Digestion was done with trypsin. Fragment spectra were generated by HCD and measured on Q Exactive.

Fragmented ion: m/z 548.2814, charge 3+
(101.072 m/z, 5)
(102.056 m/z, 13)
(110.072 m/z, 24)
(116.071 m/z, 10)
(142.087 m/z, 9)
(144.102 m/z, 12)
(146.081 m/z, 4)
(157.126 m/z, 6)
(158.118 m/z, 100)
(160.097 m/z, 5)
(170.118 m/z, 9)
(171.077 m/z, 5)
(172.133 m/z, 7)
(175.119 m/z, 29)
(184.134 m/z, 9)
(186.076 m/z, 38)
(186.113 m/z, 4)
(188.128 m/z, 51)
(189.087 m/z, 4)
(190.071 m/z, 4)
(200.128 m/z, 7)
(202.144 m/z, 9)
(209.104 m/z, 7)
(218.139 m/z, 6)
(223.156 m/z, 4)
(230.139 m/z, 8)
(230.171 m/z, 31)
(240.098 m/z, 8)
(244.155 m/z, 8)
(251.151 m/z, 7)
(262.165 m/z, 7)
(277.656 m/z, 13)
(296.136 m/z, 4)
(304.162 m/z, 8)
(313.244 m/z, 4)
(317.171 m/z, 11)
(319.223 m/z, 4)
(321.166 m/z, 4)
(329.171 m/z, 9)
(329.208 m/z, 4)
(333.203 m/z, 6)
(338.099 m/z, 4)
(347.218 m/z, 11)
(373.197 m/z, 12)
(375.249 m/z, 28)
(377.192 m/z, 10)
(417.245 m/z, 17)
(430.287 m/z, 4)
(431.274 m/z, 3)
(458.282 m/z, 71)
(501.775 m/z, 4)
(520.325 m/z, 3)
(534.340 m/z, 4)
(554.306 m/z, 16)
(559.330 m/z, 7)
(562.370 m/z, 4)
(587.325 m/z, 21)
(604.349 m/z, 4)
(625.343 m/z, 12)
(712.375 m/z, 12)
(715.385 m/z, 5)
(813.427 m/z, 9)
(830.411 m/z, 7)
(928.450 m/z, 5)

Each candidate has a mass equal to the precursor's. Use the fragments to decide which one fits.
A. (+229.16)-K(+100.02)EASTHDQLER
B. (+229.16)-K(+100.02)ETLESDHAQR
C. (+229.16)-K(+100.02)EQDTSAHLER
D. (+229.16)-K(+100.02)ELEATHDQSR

Answer: C, (+229.16)-K(+100.02)EQDTSAHLER.

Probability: 90%
Assignments: 101.072 immonium Q, 102.056 immonium E, 110.072 immonium H, 175.119 y1, 230.171 intact tag, 277.656 y4++, 296.136 internal-SAH, 304.162 y2, 417.245 y3, 430.287 a1, 458.282 b1, 554.306 y4, 559.330 a2, 587.325 b2, 625.343 y5, 712.375 y6, 715.385 b3, 813.427 y7, 830.411 b4, 928.450 y8